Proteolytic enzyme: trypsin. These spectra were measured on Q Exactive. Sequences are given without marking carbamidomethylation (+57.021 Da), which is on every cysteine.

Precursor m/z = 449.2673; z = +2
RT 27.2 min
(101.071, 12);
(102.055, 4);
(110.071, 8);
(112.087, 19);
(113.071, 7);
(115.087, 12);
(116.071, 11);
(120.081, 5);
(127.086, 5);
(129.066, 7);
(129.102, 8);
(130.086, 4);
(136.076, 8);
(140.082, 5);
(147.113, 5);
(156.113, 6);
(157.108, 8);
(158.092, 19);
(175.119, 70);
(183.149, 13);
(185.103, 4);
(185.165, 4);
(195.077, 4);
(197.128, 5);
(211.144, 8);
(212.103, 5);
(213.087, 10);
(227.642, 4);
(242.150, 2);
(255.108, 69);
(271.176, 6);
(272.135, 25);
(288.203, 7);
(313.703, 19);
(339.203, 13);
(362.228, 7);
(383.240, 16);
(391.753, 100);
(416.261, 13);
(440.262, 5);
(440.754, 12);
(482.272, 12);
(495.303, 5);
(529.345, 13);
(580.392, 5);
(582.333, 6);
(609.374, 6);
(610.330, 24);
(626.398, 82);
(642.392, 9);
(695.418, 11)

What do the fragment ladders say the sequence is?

For the precursor at m/z 449.2673 in charge state 2+, the neutral mass is 896.520 Da.

y ions in order from the C-terminus, measured from water plus a proton (19.018):
y1 175.119: +156.101 = R
y2 288.203: +113.084 = L/I
y3 416.261: +128.058 = Q
y4 529.345: +113.084 = L/I
y5 626.398: +97.053 = P
What remains between the final y ion and the whole peptide (MH+)? 271.13 = possibly D + R

b ladder as read from the N-terminus, with a proton (1.007) as the base:
b2 272.135: +271.128 = possibly D + R
b4 482.272: +210.137 = possibly L/I + P
b5 610.330: +128.058 = Q
What is left from the last b ion to MH+ less water: 269.19 = possibly L/I + R

The steps fix [271.128]PLQLR, where a mass stands for residues that they leave open. Mass does not tell L from I, so L stands for either.

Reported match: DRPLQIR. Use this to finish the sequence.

DR accounts for the 271.128 gap (calc. 271.128).
Whole peptide: calculated 896.519 Da, measured 896.520.

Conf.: 95%
Ions assigned: 391.753 [y6++] | 626.398 [y5] | 175.119 [y1] | 255.108 [b2-NH3] | 272.135 [b2] | 610.330 [b5] | 313.703 [y5++] | 158.092 [y1-NH3] | 112.087 [immonium R-NH3] | 383.240 [y6-NH3++] | 183.149 [int(PL-CO)] | 529.345 [y4] | 416.261 [y3] | 339.203 [int(PLQ)] | 440.754 [precursor-NH3++] | 101.071 [immonium Q] | 482.272 [b4] | 157.108 [y1-H2O] | 211.144 [int(PL)] | 288.203 [y2] | 271.176 [y2-NH3] | 582.333 [a5] | 609.374 [y5-NH3] | 495.303 [int(RPLQ)] | 440.262 [precursor-H2O++] | 242.150 [int(LQ)]